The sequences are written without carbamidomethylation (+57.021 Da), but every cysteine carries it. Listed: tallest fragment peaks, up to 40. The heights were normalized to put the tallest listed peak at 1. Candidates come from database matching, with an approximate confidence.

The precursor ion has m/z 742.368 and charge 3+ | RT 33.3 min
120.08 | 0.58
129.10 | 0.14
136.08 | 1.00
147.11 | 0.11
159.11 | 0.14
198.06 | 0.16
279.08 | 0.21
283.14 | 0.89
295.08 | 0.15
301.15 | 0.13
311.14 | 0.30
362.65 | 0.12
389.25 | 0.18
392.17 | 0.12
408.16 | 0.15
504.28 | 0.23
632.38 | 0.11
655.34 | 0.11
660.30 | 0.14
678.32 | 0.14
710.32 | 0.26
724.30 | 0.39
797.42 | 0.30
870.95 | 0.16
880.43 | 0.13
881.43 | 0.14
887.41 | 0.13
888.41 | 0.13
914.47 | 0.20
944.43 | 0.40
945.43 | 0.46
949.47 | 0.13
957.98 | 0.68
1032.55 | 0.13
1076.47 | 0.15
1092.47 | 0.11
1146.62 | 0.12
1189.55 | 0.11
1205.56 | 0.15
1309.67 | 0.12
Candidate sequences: {"YFSSFGNLYNSEAIKN[Deamidated]NKK": "very likely"}
Elemental formula: C101H149N25O32 | Theoretical neutral mass: 2224.0800 Da | Share of listed intensity explained: 56% | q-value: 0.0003 | Precursor neutral mass: 2224.082 Da
Assigned peaks: 147.11 y1 +K; 389.25 y3 +NK; 504.28 y4 +N[Deamidated]; 632.38 y5 +K; 1146.62 y10; 1309.67 y11 +Y; 655.34 y11++; 797.42 y14++ +GNL; 870.95 y15++ +F; 914.47 y16++ +S; 957.98 y17++ +S; 311.14 b2 +YF; 129.10 y1-H2O; 949.47 y17-NH3++; 283.14 a2; 120.08 imm. F; 136.08 imm. Y

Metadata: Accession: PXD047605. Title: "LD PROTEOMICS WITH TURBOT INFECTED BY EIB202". Derived from Scophthalmus maximus. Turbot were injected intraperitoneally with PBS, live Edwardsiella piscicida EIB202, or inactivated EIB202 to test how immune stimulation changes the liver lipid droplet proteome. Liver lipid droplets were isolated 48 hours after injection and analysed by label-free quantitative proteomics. Sample conditions: material: liver lipid droplets; time: 48 hours post-injection; treatment: PBS injection (control). The digest was prepared with trypsin. Mass spectrometer Q Exactive HF, fragmentation HCD.